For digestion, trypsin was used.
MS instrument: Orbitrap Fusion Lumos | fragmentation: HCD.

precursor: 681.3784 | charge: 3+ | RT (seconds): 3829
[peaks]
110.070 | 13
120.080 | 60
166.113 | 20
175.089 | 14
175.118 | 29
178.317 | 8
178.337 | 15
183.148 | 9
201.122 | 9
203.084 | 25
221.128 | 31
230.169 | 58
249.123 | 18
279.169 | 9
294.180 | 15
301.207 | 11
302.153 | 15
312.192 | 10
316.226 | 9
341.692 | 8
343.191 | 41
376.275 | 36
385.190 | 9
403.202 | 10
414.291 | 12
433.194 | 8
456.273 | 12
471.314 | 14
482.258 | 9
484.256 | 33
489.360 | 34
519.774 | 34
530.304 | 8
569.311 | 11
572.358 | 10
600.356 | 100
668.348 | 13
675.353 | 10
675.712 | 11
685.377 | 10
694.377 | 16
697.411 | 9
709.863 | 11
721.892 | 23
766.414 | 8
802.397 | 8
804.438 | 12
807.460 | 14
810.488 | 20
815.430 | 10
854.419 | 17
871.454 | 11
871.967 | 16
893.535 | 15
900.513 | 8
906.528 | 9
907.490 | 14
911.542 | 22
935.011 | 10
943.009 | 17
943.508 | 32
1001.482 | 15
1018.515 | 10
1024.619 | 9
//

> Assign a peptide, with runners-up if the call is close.
[TMT6plex]-ALGEPITLFGEGPAERR (0.99)

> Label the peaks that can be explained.
- 120.080: imm F
- 166.113: y2 2+
- 175.118: y1
- 230.169: intact tag
- 294.180: internal PIT-H2O
- 301.207: b1
- 312.192: internal PIT
- 343.191: y6 2+
- 414.291: b2
- 471.314: b3
- 572.358: a4
- 600.356: b4
- 668.348: y6-NH3
- 675.712: p-NH3 3+
- 685.377: y6
- 697.411: b5
- 721.892: y13 2+
- 810.488: b6
- 854.419: y8-NH3
- 871.454: y8
- 893.535: b7-H2O
- 911.542: b7
- 1001.482: y9-NH3
- 1018.515: y9
- 1024.619: b8

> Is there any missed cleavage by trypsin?
Cleavage was missed after R16, for a total of 1.

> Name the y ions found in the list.
y1, y2, y6, y8, y9 and y13.